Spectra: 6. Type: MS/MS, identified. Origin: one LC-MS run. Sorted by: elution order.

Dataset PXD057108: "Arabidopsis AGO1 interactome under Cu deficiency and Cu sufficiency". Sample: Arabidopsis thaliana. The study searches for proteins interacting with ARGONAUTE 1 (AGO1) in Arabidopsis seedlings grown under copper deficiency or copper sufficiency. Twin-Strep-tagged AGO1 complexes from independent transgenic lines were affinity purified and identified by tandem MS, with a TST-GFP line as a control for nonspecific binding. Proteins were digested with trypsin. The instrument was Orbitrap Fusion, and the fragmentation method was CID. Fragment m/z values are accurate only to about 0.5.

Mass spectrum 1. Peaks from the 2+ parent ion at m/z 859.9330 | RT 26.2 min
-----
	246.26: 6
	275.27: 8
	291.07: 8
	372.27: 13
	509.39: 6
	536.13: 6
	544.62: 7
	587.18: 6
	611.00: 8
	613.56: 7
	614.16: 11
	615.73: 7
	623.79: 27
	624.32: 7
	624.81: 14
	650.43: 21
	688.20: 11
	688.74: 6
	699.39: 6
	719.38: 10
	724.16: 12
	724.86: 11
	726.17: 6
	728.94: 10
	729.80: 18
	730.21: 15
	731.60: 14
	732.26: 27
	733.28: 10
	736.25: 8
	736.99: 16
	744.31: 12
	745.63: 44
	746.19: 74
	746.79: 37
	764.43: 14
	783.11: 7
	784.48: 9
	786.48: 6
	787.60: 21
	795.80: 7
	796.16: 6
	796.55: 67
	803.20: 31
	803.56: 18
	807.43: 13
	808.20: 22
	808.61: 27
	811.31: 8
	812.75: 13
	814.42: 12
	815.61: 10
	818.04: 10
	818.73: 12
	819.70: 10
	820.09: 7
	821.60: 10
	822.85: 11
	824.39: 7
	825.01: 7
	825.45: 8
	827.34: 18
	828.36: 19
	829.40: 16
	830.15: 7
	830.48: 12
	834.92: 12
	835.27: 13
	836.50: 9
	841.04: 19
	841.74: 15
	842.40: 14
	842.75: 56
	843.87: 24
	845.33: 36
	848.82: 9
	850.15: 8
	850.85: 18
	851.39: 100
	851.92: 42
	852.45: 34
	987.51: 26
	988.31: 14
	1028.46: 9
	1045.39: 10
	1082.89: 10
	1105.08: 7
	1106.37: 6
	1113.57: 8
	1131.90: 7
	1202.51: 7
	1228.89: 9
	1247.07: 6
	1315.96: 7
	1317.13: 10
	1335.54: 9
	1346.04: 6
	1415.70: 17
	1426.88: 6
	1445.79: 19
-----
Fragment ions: 275.27 -> y(2) +KK; 732.26 -> y(7); 746.19 -> y(14)++; 795.80 -> y(15)++ +V; 787.60 -> b(7); 987.51 -> b(9) +AE; 1202.51 -> b(12) +GSA; 786.48 -> y(15)-H2O++; 1113.57 -> b(11)-H2O; 1426.88 -> b(14)-H2O; 851.39 -> p-H2O++; 851.92 -> p-NH3++; 733.28 -> y(7) isotope; 988.31 -> b(9) isotope
Putative peptide: EVEDASRAEGSALEKK (firm, 99%)
Bonds covered: 6 of 15 | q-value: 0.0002 | Measured neutral mass: 1717.851 Da

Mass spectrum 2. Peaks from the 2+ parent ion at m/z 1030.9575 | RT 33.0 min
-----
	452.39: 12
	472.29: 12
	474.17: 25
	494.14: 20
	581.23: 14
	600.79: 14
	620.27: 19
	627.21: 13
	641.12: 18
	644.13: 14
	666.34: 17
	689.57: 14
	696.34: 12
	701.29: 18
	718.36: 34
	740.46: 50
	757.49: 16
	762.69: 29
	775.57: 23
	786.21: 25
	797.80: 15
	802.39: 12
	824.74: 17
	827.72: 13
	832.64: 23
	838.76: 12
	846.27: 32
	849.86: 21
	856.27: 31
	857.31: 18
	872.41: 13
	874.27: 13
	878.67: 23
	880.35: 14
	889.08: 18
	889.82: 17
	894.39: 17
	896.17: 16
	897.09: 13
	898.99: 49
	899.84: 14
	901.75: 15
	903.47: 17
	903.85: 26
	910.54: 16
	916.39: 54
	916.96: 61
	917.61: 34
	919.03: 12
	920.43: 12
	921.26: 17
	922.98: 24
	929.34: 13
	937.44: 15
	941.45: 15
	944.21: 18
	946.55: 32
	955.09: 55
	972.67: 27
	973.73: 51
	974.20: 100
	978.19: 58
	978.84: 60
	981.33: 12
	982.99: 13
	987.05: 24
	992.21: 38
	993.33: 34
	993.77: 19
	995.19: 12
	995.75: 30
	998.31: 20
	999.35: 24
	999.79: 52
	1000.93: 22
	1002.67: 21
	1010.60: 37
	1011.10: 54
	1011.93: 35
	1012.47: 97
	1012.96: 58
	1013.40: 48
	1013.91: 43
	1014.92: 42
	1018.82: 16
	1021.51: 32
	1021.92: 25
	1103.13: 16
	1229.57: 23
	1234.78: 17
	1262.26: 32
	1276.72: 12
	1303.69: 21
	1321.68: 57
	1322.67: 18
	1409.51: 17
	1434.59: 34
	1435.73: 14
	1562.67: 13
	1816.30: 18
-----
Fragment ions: 718.36 -> y(8); 775.57 -> y(9) +G; 946.55 -> y(12) +GGG; 1234.78 -> y(16); 1321.68 -> y(17) +S; 1434.59 -> y(18) +I; 627.21 -> b(5); 740.46 -> b(6) +I; 941.45 -> b(9) +SGG; 1229.57 -> b(13); 757.49 -> y(9)-H2O; 1303.69 -> y(17)-H2O; 472.29 -> b(4)-H2O; 1010.60 -> b(10)-H2O; 1021.51 -> p-H2O++; 1322.67 -> y(17) isotope; 1435.73 -> y(18) isotope
Putative peptide: (ac)-MQSTHISGGSSGGGGGGGGEVSR (firm, 99%)
Bonds covered: 8 of 22 | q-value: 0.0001 | Measured neutral mass: 2059.900 Da

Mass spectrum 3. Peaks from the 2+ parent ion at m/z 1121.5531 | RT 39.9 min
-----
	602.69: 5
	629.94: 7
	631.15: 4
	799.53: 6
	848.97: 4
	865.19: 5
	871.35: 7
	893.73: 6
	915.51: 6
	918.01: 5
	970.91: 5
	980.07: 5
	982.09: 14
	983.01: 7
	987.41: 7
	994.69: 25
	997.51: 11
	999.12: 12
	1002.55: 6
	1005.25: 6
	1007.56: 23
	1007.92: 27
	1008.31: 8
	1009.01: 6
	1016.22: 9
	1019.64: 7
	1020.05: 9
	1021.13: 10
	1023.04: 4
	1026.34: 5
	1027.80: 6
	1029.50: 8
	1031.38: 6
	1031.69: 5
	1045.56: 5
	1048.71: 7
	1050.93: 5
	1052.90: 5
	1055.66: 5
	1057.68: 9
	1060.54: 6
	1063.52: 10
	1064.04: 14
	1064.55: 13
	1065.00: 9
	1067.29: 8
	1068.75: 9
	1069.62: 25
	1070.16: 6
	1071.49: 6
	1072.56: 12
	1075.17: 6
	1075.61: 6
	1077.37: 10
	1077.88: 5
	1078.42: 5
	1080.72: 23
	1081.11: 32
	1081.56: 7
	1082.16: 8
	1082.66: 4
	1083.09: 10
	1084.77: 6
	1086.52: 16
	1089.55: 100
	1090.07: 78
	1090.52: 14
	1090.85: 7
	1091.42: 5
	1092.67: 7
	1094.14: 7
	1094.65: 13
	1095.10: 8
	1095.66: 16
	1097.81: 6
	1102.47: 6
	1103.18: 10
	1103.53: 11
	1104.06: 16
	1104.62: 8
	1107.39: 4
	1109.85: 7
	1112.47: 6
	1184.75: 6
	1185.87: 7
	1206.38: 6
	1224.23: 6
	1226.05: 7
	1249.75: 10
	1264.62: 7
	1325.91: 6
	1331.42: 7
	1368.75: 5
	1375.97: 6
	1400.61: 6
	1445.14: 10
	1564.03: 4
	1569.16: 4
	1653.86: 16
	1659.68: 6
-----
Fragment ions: 994.69 -> y(10); 1019.64 -> b(8); 1020.05 -> b(19)++; 1002.55 -> b(8)-NH3
Putative peptide: VIRDFM(ox)IQGGDFEKGNGTGGK (good, 90%)
Bonds covered: 3 of 20 | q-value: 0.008 | Measured neutral mass: 2241.092 Da

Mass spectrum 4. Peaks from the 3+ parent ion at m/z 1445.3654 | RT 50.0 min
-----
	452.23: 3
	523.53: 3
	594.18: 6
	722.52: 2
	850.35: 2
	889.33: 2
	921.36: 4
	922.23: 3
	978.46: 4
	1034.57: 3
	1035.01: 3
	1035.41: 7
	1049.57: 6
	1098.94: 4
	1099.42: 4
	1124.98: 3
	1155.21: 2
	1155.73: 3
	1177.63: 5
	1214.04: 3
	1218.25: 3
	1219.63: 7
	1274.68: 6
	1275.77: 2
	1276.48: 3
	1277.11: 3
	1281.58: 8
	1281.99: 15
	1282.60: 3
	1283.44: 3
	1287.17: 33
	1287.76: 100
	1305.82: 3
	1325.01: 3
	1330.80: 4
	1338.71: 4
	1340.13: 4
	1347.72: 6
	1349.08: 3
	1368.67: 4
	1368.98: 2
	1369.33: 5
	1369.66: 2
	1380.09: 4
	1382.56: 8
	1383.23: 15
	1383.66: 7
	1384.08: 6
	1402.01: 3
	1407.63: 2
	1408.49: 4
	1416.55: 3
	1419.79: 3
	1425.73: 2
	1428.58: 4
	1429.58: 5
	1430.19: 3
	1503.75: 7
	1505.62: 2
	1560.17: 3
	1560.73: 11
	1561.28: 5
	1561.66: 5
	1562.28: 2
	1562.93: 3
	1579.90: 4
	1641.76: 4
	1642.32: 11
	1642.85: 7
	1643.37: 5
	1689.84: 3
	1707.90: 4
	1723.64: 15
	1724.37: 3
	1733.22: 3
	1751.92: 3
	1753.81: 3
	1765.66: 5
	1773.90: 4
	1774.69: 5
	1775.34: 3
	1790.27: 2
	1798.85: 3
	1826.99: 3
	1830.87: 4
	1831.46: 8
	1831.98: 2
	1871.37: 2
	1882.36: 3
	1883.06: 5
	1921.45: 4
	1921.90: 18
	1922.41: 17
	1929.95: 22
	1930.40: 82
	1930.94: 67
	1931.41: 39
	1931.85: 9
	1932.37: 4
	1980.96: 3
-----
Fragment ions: 452.23 -> y(4); 594.18 -> y(6) +AA; 850.35 -> y(8) +QQ; 921.36 -> y(9) +A; 1049.57 -> y(10) +Q; 1177.63 -> y(11) +Q; 1689.84 -> y(15); 1826.99 -> y(16) +H; 1155.21 -> y(20)++; 1382.56 -> y(24)++; 1560.73 -> y(27)++ +NLQ; 1723.64 -> y(29)++ +YY; 1773.90 -> y(30)++ +T; 1830.87 -> y(31)++ +N; 1930.40 -> y(33)++ +PT; 1287.17 -> y(33)+++; 889.33 -> b(9); 1287.76 -> y(12)-H2O; 1921.90 -> y(33)-NH3++; 1035.41 -> b(10)-NH3; 922.23 -> y(9) isotope
Putative peptide: TMSGVPTNTYYNLQAQQQLQLQHQQQQQQAQQAAGGYR (firm, 99%)
Bonds covered: 15 of 37 | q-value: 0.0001 | Measured neutral mass: 4333.074 Da

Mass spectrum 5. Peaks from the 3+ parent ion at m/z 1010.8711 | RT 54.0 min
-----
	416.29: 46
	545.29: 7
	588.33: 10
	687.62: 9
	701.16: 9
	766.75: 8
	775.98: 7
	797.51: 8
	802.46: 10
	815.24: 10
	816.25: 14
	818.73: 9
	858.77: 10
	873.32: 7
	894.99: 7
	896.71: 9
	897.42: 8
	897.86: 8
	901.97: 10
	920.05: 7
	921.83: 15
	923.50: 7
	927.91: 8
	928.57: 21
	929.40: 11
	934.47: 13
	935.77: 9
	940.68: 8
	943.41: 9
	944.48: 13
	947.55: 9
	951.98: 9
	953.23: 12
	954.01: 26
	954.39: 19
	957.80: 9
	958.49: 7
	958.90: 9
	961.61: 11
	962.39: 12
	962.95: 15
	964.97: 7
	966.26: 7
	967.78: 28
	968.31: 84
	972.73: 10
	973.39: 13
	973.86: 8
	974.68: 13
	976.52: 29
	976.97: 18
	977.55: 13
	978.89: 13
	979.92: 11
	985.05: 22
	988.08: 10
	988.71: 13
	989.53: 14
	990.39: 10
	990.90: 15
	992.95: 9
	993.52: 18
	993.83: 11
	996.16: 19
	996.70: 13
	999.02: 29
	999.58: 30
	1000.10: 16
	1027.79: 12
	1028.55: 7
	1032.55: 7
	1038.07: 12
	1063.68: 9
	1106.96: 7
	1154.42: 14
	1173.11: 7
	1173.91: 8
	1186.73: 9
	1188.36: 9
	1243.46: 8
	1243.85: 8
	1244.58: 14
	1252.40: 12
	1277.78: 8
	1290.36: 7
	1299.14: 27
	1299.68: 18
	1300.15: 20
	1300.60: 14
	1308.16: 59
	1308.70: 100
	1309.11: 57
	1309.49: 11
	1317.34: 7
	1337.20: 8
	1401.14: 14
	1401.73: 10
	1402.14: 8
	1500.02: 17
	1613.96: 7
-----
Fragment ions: 416.29 -> y(4); 588.33 -> y(6) +GD; 687.62 -> y(7) +V; 928.57 -> y(9) +LQ; 1027.79 -> y(10) +V; 701.16 -> y(14)++; 1500.02 -> y(15) +V; 1106.96 -> y(21)++; 1188.36 -> y(22)++ +Y; 1252.40 -> y(23)++ +Q; 968.31 -> y(26)+++ +RIE; 545.29 -> b(8)++; 766.75 -> b(12)++; 816.25 -> b(13)++ +V; 873.32 -> b(14)++ +N; 923.50 -> b(15)++ +T; 951.98 -> b(16)++ +G; 1308.16 -> b(23)++; 797.51 -> y(8)-H2O; 802.46 -> b(6)-NH3; 1401.73 -> b(11)-NH3; 1613.96 -> b(13)-NH3; 929.40 -> y(9) isotope
Putative peptide: ERIEQYNREVTIVNTGTVLQVGDGIAR (firm, 99%)
Bonds covered: 15 of 26 | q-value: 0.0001 | Measured neutral mass: 3029.591 Da

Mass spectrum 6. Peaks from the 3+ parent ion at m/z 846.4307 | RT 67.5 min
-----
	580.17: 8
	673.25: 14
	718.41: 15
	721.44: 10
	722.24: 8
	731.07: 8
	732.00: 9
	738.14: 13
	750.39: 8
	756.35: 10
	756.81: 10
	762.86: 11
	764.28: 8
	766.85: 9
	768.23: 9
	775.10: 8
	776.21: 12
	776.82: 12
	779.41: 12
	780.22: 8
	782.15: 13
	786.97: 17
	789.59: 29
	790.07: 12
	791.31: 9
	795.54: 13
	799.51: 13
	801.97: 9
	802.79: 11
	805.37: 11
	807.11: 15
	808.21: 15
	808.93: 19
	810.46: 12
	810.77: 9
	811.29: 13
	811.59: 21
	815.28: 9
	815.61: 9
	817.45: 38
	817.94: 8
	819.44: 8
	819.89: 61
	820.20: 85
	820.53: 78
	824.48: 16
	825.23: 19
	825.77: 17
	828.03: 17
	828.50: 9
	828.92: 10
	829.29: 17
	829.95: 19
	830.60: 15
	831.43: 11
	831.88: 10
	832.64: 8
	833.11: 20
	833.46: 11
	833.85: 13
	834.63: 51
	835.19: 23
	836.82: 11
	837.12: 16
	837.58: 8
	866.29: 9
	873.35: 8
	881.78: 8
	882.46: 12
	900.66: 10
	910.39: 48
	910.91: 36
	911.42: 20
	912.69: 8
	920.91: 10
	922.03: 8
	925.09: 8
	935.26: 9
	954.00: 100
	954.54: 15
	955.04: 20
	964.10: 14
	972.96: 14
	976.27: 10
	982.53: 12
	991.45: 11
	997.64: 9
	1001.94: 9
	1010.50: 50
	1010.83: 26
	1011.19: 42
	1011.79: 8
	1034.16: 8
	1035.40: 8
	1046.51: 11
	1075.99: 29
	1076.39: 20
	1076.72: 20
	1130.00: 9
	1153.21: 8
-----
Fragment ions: 817.45 -> y(15)++; 910.39 -> y(17)++ +GE; 954.00 -> y(18)++ +S; 1010.50 -> y(19)++ +L; 718.41 -> b(7); 991.45 -> b(10) +GES; 1075.99 -> b(21)++ or y(20)++
Putative peptide: SDALMLSGESAMGQFPDKALTVLR (good, 90%)
Bonds covered: 5 of 23 | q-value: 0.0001 | Measured neutral mass: 2536.270 Da